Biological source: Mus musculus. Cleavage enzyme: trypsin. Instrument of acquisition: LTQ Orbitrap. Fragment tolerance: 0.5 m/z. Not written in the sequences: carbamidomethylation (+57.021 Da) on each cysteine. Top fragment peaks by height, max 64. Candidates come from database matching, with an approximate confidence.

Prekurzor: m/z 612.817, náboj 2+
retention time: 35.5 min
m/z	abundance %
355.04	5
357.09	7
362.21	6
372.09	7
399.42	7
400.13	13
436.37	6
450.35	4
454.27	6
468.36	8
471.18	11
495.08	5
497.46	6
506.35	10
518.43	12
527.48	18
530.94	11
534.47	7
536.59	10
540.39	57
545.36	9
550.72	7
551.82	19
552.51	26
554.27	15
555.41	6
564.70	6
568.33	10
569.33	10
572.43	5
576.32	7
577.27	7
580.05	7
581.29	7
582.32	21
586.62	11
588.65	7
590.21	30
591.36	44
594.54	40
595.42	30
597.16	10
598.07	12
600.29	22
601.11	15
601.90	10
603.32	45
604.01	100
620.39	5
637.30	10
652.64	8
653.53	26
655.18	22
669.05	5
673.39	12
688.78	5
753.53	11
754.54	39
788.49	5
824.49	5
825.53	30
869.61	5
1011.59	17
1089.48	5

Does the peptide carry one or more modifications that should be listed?
Yes - a heavy SILAC label on K11.

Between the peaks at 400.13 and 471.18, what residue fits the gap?
For a gap of 71.05, the match is alanine (A), with residue mass 71.04.

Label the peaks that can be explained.
552.51 (y5+) | 653.53 (y6+ +T) | 754.54 (y7+ +T) | 825.53 (y8+ +A) | 1011.59 (y9+ +W) | 506.35 (y9++) | 400.13 (b3+ +VNW) | 471.18 (b4+ +A) | 572.43 (b5+ +T) | 673.39 (b6+ +T) | 534.47 (y5-H2O+) | 454.27 (b4-NH3+) | 753.53 (b7-NH3+) | 604.01 (parent-H2O++)

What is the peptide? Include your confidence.
VNWATTPSSQK[+6.0201] [0.99]

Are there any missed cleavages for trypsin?
None.

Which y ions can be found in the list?
y5, y6, y7, y8 and y9.